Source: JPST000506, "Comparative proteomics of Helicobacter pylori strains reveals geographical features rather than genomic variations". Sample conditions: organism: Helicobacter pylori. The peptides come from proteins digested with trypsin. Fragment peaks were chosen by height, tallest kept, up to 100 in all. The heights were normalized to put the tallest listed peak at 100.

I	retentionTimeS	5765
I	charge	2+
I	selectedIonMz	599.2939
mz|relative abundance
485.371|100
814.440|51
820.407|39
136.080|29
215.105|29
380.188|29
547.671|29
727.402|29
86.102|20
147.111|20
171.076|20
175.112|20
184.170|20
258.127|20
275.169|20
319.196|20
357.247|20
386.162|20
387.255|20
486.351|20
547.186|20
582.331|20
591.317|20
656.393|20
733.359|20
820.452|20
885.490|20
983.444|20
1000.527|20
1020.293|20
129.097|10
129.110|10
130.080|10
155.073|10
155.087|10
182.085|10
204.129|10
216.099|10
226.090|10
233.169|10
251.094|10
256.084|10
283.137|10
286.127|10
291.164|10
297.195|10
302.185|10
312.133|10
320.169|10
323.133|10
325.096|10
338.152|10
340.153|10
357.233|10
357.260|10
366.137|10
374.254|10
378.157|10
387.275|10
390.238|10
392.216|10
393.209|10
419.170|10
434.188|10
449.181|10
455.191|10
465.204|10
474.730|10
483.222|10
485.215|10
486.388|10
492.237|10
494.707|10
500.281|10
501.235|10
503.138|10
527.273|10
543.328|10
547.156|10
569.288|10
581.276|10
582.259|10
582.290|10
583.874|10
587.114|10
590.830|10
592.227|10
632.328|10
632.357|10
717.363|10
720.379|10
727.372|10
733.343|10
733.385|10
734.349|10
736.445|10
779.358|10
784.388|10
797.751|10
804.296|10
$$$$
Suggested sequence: VDYSTNQATAK (prob. 90%)
PTMs: none; Formula: C50H80N14O20; Explained intensity: 15%; Source protein: LPP20 lipoprotein (lpp20, P0A0V0); Organism: Helicobacter pylori; Measured neutral mass: 1196.573 Da; Peptide ends: one end was not made by the enzyme; Order taken from the database: V1-D2, N6-Q7, T9-A10
Assigned peaks: {"147.111": "y1", "319.196": "y3", "390.238": "y4", "632.328": "y6", "733.385": "y7", "820.407": "y8", "983.444": "y9", "492.237": "y9(2+)", "215.105": "b2", "378.157": "b3", "465.204": "b4", "130.080": "y1-NH3", "500.281": "y5-H2O", "483.222": "y9-H2O(2+)"}